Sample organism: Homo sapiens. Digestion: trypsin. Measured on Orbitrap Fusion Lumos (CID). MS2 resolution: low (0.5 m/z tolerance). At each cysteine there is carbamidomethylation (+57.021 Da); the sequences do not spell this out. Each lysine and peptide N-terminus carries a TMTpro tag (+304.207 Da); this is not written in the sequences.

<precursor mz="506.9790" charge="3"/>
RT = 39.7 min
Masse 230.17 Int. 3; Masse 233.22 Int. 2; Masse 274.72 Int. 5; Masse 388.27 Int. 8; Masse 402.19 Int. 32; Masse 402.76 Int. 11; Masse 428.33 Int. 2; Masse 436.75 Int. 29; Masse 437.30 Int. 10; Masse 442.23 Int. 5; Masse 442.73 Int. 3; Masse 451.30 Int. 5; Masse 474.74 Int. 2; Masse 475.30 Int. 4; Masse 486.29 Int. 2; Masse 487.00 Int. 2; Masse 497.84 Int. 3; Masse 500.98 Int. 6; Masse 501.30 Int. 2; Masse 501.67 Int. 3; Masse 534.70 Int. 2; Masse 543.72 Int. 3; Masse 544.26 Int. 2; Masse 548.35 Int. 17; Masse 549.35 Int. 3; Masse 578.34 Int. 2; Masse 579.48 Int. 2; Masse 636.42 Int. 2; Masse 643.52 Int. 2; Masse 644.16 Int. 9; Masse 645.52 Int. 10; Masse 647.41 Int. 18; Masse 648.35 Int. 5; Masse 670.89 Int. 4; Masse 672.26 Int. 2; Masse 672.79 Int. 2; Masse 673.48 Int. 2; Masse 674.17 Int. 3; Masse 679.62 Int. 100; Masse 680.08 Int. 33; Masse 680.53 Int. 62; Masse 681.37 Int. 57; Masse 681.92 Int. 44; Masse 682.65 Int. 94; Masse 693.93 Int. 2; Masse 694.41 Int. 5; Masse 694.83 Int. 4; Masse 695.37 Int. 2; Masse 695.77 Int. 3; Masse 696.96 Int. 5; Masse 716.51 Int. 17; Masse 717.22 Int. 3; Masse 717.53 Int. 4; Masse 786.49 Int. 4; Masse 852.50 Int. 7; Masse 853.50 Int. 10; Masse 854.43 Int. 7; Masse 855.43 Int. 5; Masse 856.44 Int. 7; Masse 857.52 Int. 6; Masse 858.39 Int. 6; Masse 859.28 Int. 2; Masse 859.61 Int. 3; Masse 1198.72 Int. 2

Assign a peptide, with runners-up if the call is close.
GLGDRPAPK
Match confidence: confident
Other possibilities: none close

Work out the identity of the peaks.
274.72 [y2^2]; 402.19 [b5^2]; 436.75 [y5^2]; 451.30 [y1]; 475.30 [b2]; 486.29 [b7^2]; 548.35 [y2]; 549.35 [y2 M+1]; 579.48 [y8^2]; 647.41 [b4]; 648.35 [b4 M+1]; 716.51 [y4]; 786.49 [b5-17]

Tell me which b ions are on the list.
b2, b4, b5 and b7.

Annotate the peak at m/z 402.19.
m/z 402.19 = b5^2; the first 5 residues (GLGDR), charge 2+.

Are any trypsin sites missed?
Zero.